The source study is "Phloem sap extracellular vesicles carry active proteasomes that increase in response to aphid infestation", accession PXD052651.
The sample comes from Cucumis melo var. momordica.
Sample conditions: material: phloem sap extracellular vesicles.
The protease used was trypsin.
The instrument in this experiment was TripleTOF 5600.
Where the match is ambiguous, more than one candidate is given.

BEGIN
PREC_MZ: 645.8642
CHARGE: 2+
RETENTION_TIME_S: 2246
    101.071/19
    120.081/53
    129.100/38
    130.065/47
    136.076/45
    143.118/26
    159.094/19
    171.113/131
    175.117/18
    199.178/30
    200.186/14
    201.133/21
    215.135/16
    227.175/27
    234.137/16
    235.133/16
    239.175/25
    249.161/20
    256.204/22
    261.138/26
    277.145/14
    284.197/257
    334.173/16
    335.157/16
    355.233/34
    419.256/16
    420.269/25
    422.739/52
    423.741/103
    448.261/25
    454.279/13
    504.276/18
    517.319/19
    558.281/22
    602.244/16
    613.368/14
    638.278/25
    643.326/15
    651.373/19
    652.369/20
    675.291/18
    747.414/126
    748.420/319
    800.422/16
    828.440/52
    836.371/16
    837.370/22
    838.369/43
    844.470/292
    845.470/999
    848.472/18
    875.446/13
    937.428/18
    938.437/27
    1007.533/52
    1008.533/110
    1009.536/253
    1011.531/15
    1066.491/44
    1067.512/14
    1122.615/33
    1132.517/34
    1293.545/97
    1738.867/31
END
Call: GLIYPPFTNIR (99%)
Calculated mass: 1289.7132 Da | Precursor error: +0.5 ppm | Bond coverage: 5 of 10 | Stretches of unproven order: G1-L2, P6-I10
Interpreted peaks: imm. F 120.081, imm. Y 136.076, a_2 143.118, b_2 171.113, y_1 175.117, a_3 256.204, b_3 284.197, y_7(2+) 422.739, y_6 747.414, y_7 844.470, y_8 1007.533